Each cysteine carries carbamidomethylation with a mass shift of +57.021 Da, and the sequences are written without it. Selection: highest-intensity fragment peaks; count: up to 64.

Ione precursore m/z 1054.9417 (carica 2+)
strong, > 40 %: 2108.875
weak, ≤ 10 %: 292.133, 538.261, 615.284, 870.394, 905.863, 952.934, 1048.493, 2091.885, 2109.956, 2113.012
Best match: IGETHDGSTTTDWM[+15.9949]EQER (60%); or anything else (40%)
Precursor neutral mass: 2107.869 Da
Assignments:
538.26 → b5
2108.88 → parent

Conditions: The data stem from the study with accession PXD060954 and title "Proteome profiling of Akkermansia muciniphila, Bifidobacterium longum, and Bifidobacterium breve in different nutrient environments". Source organism: Akkermansia muciniphila ATCC BAA-835. Sample details: strain: ATCC BAA-835; treatment: monoculture; medium: BHI base medium; material: cell pellet; time: 24 h. Enzyme used for proteolysis: trypsin. Instrument used: timsTOF Pro.